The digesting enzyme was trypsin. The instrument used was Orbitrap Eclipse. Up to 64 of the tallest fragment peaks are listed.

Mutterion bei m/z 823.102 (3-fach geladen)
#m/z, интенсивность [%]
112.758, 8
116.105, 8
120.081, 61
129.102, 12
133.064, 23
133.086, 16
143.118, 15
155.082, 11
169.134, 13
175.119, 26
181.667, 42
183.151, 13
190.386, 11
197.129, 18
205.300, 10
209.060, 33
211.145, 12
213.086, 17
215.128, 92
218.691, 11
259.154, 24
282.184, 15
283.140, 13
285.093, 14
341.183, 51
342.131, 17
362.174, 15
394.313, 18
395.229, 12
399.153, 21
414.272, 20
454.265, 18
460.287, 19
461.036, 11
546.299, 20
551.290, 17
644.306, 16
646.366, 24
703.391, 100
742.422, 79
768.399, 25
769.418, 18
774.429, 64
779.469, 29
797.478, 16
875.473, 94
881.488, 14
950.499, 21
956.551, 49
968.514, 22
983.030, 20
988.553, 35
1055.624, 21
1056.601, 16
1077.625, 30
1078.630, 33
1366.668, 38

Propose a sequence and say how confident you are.
1. LPEPLAM[Oxidation]LSPDEGLLTAGWATLR (near certain, 99%)

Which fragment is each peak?
175.119 is y(1), 183.151 is a(2), 211.145 is b(2), 282.184 is int(PLA), 342.131 is int(PDE), 399.153 is int(PDEG), 460.287 is y(4), 646.366 is y(5), 703.391 is y(6), 768.399 is b(7), 774.429 is y(7), 875.473 is y(8), 881.488 is b(8), 950.499 is b(9)-H2O, 968.514 is b(9), 988.553 is y(9), 1366.668 is b(13)

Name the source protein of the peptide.
Alkyl hydroperoxide reductase Rv2159c (Rv2159c, O06218), residues 33 to 55.

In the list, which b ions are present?
b2, b7, b8, b9 and b13.